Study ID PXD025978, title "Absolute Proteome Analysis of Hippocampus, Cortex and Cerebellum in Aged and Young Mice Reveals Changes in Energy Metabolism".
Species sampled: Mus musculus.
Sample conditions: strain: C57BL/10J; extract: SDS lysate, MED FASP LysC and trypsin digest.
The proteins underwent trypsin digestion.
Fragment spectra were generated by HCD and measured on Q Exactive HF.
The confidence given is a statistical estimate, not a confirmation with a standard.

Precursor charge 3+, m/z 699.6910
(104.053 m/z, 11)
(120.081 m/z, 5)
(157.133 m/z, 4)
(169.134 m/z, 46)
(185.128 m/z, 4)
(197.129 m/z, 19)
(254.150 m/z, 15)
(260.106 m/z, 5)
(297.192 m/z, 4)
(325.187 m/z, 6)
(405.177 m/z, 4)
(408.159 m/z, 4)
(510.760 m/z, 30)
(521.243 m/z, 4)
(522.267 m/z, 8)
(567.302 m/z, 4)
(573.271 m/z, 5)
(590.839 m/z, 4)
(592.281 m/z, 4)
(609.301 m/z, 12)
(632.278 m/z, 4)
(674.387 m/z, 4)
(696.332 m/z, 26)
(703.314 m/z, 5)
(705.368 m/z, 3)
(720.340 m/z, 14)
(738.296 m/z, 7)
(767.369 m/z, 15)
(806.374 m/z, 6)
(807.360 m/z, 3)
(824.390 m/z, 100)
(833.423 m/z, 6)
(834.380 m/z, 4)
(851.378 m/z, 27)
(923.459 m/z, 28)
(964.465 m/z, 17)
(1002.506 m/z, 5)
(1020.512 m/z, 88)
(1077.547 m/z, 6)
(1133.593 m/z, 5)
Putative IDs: {"LAMQEFMILPVGASSFREA": "confident"}
Modifications: none
Molecular formula: C94H149N23O27S2
Error: +3.7 ppm
Neutral mass: 2096.051 Da
Termini: one end was not made by the enzyme
Order not shown by the fragments: L1-A2, M3-E5, F16-A19
Peak assignments:
imm(M): 104.053
imm(F): 120.081
a2: 157.133
internal PV-CO: 169.134
b2: 185.128
internal PV: 197.129
internal PVG: 254.150
internal MQ: 260.106
internal PVGA: 325.187
internal QEF: 405.177
internal EFM: 408.159
y10 2+: 510.760
internal EFMI: 521.243
y4: 522.267
y11 2+: 567.302
b5: 573.271
y5: 609.301
y6: 696.332
b6-NH3: 703.314
b6: 720.340
y7: 767.369
y8-H2O: 806.374
y8-NH3: 807.360
y8: 824.390
b7: 851.378
y9: 923.459
b8: 964.465
y10-H2O: 1002.506
y10: 1020.512
b9: 1077.547
y11: 1133.593